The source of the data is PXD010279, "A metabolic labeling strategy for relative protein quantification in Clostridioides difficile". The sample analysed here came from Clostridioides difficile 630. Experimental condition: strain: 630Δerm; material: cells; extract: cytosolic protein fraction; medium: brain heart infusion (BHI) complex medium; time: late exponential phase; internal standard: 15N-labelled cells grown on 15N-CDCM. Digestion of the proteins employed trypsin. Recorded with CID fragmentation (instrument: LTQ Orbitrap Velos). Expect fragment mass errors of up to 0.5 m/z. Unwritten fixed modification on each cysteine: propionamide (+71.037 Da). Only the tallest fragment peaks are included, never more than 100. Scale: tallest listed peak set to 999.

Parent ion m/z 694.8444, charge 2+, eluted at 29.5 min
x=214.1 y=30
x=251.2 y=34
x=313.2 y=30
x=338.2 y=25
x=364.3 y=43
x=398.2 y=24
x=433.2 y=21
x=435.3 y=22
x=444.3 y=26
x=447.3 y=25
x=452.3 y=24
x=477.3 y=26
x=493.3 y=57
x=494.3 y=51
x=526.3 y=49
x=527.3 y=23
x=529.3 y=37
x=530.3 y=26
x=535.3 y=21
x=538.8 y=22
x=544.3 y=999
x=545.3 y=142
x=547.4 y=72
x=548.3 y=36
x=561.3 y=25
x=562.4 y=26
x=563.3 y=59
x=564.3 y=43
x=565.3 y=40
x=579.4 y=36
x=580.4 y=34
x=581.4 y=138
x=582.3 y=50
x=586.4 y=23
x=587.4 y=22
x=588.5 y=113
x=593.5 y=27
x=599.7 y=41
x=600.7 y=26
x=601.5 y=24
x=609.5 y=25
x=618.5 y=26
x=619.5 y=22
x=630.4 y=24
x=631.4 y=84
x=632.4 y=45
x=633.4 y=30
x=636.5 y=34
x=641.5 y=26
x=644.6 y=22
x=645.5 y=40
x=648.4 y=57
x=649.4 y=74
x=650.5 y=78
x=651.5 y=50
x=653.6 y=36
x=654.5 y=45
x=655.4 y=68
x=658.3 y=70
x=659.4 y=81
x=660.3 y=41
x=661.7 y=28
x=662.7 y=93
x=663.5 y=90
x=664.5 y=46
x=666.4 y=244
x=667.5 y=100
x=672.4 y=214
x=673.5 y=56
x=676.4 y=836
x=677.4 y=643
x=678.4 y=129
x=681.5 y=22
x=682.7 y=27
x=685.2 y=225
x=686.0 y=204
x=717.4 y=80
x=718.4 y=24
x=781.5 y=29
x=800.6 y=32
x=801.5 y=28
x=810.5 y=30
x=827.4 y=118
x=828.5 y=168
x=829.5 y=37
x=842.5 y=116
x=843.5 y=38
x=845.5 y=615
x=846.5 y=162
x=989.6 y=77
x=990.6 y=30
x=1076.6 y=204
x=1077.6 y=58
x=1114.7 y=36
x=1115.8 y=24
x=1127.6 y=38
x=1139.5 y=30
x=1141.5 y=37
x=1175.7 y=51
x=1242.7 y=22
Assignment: VNVSM(+15.99)GLQPGQDK
How sure: almost certain
Formula: C57H97N17O21S; Mass error: -1.7 ppm; Explained intensity: 43%; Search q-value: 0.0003; Protein match: Iron-dependent hydrogenase (CD630_08930, Q18A87); Position in protein: 63-75; Organism: Clostridioides difficile; Residues whose order the peaks leave open: V1-N2, G6-L7, G10-Q11
Peak labels: 544.3 = y5; 845.5 = b8; 672.4 = y6; 1076.6 = y10; 828.5 = b8-NH3; 846.5 = b8 iso1; 545.3 = y5 iso1; 827.4 = b8-H2O; 842.5 = y8; 588.5 = y11++; 717.4 = b7; 989.6 = y9; 547.4 = b5; 655.4 = y6-NH3; 1077.6 = y10 iso1; 673.5 = y6 iso1; 1175.7 = y11; 526.3 = y5-H2O; 654.5 = y6-H2O; 1127.6 = b11; 843.5 = y8 iso1; 529.3 = b5-H2O; 829.5 = b8-NH3 iso1; 313.2 = b3; 214.1 = b2; 990.6 = y9 iso1; 447.3 = y4; 718.4 = b7 iso1; 586.4 = b6-H2O; 1242.7 = b12